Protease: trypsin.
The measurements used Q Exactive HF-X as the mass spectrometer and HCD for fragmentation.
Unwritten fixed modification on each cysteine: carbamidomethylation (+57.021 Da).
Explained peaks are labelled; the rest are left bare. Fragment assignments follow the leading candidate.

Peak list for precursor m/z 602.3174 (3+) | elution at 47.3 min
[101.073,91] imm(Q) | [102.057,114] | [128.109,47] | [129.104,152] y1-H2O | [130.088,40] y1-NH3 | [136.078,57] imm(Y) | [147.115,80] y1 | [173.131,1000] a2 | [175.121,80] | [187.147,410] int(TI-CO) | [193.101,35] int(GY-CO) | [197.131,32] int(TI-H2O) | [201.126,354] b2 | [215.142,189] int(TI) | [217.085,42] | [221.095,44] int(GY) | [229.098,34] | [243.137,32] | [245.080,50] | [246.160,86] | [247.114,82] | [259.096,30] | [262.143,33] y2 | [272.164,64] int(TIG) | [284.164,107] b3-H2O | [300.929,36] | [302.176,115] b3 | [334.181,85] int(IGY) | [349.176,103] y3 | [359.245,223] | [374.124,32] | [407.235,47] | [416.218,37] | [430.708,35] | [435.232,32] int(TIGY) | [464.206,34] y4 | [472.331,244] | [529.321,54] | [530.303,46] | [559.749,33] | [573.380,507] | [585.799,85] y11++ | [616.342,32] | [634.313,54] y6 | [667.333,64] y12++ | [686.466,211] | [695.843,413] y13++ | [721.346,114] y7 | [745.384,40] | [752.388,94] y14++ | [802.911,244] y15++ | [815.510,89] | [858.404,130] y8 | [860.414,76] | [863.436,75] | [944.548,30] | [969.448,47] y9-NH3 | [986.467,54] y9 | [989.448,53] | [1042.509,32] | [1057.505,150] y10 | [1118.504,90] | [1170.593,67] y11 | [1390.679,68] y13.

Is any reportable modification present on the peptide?
None to report.

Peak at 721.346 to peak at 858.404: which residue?
A difference of 137.058 is observed; it matches histidine (H), residue mass 137.059.

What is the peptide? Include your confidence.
{"TVTIGYLAQHSGLDSDK": "firm, 99%"}
Looks chimeric with: TGKELSEDEELTILAR, charge 3, m/z 601.99; its peaks: 175.121 (y1); 246.160 (y2); 359.245 (y3); 416.218 (b4); 472.331 (y4); 573.380 (y5); 616.342 (b6); 686.466 (y6); 745.384 (b7); 815.510 (y7); 860.414 (b8); 944.548 (y8); 1118.504 (b10)